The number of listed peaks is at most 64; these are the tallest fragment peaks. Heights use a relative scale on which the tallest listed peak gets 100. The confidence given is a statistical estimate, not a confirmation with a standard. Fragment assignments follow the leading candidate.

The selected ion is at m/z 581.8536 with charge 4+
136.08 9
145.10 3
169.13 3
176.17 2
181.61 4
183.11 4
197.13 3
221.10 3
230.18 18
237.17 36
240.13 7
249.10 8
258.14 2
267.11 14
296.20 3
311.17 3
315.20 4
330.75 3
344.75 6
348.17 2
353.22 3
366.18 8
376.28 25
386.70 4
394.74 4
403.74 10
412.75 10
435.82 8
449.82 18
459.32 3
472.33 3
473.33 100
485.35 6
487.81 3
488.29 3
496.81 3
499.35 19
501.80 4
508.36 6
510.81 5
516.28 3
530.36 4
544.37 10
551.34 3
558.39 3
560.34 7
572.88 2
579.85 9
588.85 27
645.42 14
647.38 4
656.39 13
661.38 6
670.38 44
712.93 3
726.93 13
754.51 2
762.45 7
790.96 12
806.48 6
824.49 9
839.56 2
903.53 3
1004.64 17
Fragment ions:
376.28,y1 +K[TMT6plex]
473.33,y2 +P
237.17,y2(2+)
544.37,y3 +A
645.42,y4 +T
267.11,b2 +EH
366.18,b3 +V
824.49,b5 +TK[TMT6plex]
412.75,b5(2+)
510.81,b7(2+) +PV
560.34,b8(2+) +V
588.85,b9(2+) +G
670.38,b10(2+) +Y
726.93,b11(2+) +I
762.45,b12(2+) +A
790.96,b13(2+) +G
249.10,b2-18
348.17,b3-18
806.48,b5-18
403.74,b5-18(2+)
903.53,b6-18
501.80,b7-18(2+)
551.34,b8-18(2+)
579.85,b9-18(2+)
661.38,b10-18(2+)
169.13,internal PV-28
197.13,internal PV
240.13,internal GVT-18
258.14,internal GVT
296.20,internal PVV
353.22,internal PVVG
459.32,internal TK[TMT6plex]
516.28,internal PVVGY
558.39,internal VTK[TMT6plex]
136.08,imm. Y
Likeliest peptide: EHVTK[TMT6plex]PVVGYIAGVTAPK[TMT6plex] (0.99)
Modified residues: a TMT 6/10/11-plex tag on K5 and a TMT 6/10/11-plex tag on K18
Calculated mass: 2323.3669 Da
Mass error: +7.9 ppm
Matched intensity: 71%
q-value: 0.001
Neutral mass: 2323.385 Da

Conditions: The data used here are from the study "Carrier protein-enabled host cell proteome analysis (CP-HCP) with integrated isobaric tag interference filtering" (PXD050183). The biological source of the sample is Escherichia coli. The sample: strain: DH5-alpha; material: cell lysate digest; medium: LB broth. Enzyme: trypsin. Measured on Orbitrap Fusion (HCD).